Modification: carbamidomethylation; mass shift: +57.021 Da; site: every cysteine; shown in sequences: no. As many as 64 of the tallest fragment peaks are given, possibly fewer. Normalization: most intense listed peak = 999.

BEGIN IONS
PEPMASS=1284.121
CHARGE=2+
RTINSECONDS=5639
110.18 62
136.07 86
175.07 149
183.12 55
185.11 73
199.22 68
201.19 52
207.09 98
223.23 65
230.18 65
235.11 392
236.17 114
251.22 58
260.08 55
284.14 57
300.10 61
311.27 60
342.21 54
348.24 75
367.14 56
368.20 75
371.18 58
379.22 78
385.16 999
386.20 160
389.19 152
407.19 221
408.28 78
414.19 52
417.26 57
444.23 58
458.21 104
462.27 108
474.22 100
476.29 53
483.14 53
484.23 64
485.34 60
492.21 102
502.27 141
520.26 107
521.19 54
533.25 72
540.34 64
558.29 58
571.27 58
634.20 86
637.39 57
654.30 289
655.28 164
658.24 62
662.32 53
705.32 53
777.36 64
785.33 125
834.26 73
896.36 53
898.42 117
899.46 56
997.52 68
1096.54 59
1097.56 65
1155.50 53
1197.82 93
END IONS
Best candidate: ATPHINAEMGDFADVVLMPGDPLR via the M+1 peak, probability 60%
Interpreted peaks:
| m/z | ion |
|---|---|
| 385.16 | y3 |
| 654.30 | y6 |
| 407.19 | b4 |
| 386.20 | y3 iso1 |
| 389.19 | b4-H2O |
| 175.07 | y1 |
| 502.27 | b5-H2O |
| 785.33 | y7 |
| 898.42 | y8 |
| 520.26 | b5 |
| 492.21 | a5 |
| 1197.82 | y22 2+ |
| 634.20 | b6 |
| 379.22 | a4 |
| 408.28 | b4 iso1 |
| 368.20 | y3-NH3 |
| 834.26 | b8 |
| 997.52 | y9 |
| 1096.54 | y10 |
| 367.14 | y3-H2O |
| 899.46 | y8 iso1 |
| 483.14 | y4-NH3 |
| 705.32 | b7 |

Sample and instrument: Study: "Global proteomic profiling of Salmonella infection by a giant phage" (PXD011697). Species sampled: Salmonella phage SPN3US. Sample details: material: cells; medium: M9CA medium with glucose. Enzyme used for proteolysis: trypsin. Instrument for these spectra: Orbitrap Fusion Lumos. Low-resolution MS/MS; allow 0.5 m/z on fragment masses.